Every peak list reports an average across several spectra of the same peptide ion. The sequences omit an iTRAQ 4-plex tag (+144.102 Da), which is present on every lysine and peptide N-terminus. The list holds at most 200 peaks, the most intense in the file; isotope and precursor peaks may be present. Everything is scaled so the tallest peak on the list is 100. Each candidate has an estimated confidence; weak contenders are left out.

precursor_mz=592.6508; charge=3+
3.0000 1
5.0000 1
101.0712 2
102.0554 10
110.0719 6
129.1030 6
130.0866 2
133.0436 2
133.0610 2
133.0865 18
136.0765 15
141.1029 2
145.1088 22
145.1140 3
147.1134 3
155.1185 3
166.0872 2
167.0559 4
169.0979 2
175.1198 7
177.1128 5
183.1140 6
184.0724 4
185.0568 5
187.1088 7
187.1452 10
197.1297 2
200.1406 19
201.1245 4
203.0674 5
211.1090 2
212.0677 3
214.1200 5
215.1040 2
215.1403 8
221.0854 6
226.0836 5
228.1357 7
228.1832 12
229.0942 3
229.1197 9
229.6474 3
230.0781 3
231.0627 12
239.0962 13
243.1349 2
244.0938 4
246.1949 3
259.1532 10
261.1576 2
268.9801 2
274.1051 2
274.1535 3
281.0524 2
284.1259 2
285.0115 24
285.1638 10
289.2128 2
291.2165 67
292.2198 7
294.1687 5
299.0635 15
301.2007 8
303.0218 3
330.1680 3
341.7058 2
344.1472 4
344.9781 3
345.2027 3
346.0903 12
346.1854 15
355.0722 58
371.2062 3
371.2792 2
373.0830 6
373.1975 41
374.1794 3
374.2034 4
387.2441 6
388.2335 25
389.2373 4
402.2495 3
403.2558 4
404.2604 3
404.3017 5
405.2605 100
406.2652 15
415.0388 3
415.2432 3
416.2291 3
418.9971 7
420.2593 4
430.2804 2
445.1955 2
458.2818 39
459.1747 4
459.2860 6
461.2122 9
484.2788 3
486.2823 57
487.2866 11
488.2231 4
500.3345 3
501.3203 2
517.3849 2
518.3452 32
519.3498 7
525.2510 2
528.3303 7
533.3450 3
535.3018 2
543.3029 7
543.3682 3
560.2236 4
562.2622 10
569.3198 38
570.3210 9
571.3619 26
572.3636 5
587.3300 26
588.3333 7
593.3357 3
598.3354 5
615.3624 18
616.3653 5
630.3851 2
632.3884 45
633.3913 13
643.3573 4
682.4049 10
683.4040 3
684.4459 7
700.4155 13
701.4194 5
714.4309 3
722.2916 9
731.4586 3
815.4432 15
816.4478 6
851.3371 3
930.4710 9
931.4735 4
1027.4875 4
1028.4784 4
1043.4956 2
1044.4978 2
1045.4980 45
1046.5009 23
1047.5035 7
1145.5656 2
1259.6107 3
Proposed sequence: NNITLDDDVNINK 0.99
Modified residues: only the fixed ones
Chemical formula: C69[13C]6H126N20[15N]2O27
Monoisotopic mass: 1774.9305 Da
Bonds covered: 12 of 12
Fragment assignments: cleaved tag 145.1088, DV-CO internal 187.1088, IT-CO internal 187.1452, IT-H2O internal 197.1297, NI-CO internal 200.1406, LD-CO internal 201.1245, DD-CO internal 203.0674, VN internal 214.1200, DV internal 215.1040, IT internal 215.1403, NI internal 228.1357, LD internal 229.1197, DD internal 231.0627, b1 259.1532, y1 291.2165, y1 isotope 292.2198, TLD internal 330.1680, LDD internal 344.1472, a2 345.2027, DDD internal 346.0903, b2 373.1975, b2 isotope 374.2034, y2-H2O 387.2441, y2-NH3 388.2335, y2-NH3 isotope 389.2373, y2 405.2605, y2 isotope 406.2652, TLDD internal 445.1955, LDDD internal 459.1747, b3 486.2823, b3 isotope 487.2866, y3-H2O 500.3345, y3-NH3 501.3203, y3 518.3452, y3 isotope 519.3498, b4-H2O 569.3198, b4-H2O isotope 570.3210, b4 587.3300, b4 isotope 588.3333, y4-NH3 615.3624, y4-NH3 isotope 616.3653, y4 632.3884, y4 isotope 633.3913, b5-H2O 682.4049, b5-H2O isotope 683.4040, b5 700.4155, b5 isotope 701.4194, y5-NH3 714.4309, y5 731.4586, b6 815.4432, b6 isotope 816.4478, b7 930.4710, b7 isotope 931.4735, b8-H2O 1027.4875, b8-NH3 1028.4784, b8 1045.4980, b8 isotope 1046.5009, b8 2nd isotope 1047.5035

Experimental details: Origin (species): Plasmodium falciparum. Ions fragmented via HCD.